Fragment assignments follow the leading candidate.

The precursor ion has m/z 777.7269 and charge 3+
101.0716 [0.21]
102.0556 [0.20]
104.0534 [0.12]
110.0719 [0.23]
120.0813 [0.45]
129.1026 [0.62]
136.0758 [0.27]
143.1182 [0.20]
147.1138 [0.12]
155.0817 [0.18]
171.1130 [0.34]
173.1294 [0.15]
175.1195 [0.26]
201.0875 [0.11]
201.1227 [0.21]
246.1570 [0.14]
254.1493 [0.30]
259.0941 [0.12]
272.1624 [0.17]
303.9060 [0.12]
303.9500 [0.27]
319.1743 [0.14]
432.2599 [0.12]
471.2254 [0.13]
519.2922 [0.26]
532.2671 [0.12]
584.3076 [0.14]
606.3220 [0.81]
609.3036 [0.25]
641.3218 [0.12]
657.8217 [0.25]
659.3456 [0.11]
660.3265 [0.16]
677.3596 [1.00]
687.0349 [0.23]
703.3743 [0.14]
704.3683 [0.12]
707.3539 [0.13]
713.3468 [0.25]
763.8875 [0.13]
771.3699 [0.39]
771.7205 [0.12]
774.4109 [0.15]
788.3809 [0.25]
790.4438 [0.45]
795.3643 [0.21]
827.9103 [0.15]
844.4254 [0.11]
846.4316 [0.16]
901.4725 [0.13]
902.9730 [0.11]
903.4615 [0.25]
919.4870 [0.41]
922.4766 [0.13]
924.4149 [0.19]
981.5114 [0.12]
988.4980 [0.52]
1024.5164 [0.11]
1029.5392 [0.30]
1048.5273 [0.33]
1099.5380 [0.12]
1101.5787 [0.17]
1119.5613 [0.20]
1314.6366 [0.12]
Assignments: y(1) +R 175.1195, y(3) +SG 319.1743, y(4) +L 432.2599, y(5) +S 519.2922, y(6) +S 606.3220, y(7) +A 677.3596, y(8) +L 790.4438, y(9) +E 919.4870, y(10) +E 1048.5273, y(11) +A 1119.5613, y(18) 2+ 988.4980, b(4) 471.2254, b(5) +L 584.3076, b(6) +E 713.3468, b(9) +KEE 1099.5380, b(13) 2+ 771.3699, b(14) 2+ +L 827.9103, y(7)-H2O 659.3456, y(7)-NH3 660.3265, y(9)-H2O 901.4725, y(17)-NH3 2+ 922.4766, a(1) 129.1026, precursor-H2O 3+ 771.7205, internal SL-CO 173.1294, internal AE 201.0875, internal SL 201.1227, internal LAS-H2O 254.1493, internal EE 259.0941, internal LAS 272.1624, Q immonium 101.0716, E immonium 102.0556
Peptide candidates:
* [+27.9949]-KQADLEKEELAEELASSLSGR (25%)
* other (75%)
Observed mass: 2330.159 Da

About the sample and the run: Sampled organism(s): Mus musculus. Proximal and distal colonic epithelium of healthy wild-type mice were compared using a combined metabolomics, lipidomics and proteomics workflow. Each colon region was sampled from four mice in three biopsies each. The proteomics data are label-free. For digestion, trypsin was used. Acquisition details: instrument Q Exactive HF-X, fragmentation HCD.